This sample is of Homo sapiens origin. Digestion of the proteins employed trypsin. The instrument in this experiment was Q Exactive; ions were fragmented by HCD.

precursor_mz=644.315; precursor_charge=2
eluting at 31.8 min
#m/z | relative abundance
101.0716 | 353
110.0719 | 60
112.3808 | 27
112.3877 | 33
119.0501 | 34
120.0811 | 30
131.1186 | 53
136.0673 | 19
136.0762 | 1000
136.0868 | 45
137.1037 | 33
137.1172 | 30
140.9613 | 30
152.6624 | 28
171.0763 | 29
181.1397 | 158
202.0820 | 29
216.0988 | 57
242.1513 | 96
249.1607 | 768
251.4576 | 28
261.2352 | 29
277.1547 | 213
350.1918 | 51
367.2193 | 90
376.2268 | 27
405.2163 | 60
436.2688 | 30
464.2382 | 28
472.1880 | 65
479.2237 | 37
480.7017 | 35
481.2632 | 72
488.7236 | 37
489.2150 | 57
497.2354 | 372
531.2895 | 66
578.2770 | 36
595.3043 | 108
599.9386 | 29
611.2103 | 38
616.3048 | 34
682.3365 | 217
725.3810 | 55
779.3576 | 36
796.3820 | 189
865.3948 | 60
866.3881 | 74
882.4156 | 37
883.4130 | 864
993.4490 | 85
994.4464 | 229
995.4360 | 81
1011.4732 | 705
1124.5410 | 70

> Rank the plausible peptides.
YLQSNSNNWR[Label:13C(6)]
Certainty: firm, 99%

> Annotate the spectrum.
101.0716 imm. Q
136.0762 imm. Y
181.1397 y1
202.0820 int SN
216.0988 int QS
242.1513 int LQ
249.1607 a2
277.1547 b2
350.1918 y2-17
367.2193 y2
405.2163 b3
464.2382 y3-17
481.2632 y3
497.2354 y8-18^2
578.2770 y4-17
595.3043 y4
682.3365 y5
779.3576 y6-17
796.3820 y6
865.3948 y7-18
866.3881 y7-17
883.4130 y7
994.4464 y8-17
1011.4732 y8

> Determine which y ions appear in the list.
y1, y2, y3, y4, y5, y6, y7 and y8.

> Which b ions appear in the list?
b2 and b3.

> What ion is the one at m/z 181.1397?
That's y1 at m/z 181.1397, in other words the last residue (R), charge 1+.

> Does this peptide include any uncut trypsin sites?
Missed sites: 0.